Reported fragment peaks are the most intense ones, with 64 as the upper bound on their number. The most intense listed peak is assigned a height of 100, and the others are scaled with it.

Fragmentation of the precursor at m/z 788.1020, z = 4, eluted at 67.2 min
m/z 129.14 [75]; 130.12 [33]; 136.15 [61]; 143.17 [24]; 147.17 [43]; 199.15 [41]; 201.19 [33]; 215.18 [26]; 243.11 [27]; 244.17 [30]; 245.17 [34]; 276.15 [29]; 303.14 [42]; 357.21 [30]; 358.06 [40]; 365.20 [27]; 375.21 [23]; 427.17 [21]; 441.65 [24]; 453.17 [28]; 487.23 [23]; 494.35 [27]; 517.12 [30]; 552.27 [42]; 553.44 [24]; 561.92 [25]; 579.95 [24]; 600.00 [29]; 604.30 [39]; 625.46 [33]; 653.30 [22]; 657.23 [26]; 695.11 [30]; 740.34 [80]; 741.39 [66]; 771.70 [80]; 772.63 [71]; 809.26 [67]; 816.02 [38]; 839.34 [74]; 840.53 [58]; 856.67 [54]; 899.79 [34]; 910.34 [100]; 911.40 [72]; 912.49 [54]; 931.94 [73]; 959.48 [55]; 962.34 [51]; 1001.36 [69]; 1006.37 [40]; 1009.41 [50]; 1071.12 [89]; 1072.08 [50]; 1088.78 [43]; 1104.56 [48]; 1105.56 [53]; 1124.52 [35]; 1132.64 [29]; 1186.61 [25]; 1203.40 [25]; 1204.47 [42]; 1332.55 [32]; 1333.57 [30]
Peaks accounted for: 147.17 -> y_1 +K, 365.20 -> y_3 +FA, 494.35 -> y_4 +E, 625.46 -> y_5 +M, 740.34 -> y_6 +D, 839.34 -> y_7 +V, 910.34 -> y_8 +A, 1009.41 -> y_9 +V, 856.67 -> y_15^2, 899.79 -> y_24^3, 453.17 -> b_4, 552.27 -> b_5 +V, 653.30 -> b_6 +T, 1104.56 -> b_10, 1203.40 -> b_11 +V, 1006.37 -> b_18^2, 1071.12 -> b_19^2 +E, 129.14 -> y_1-H2O, 1186.61 -> b_11-NH3, 911.40 -> y_8 isotope
Candidate: HSVEVTNCFSVPHNESEDEVAVDMEFAK
Posterior probability: 0.99
Modifications: none
Calculated monoisotopic mass: 3148.3754 Da
Bonds covered: 15 of 27
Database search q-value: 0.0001
Observed mass: 3148.379 Da
Residues the ladder does not order: H1-E4, N7-S10, P12-H13, N14-D18, F26-A27

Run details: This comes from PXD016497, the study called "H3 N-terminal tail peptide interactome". Origin (species): Xenopus laevis. Sample conditions: material: egg extract; extract: biotinylated H3.3 N-terminal tail peptide pull-down, streptavidin beads. Digestion of the proteins employed trypsin. Precursors were fragmented using HCD; instrument: Orbitrap Fusion. The fragment scans are low resolution (about ±0.5 m/z).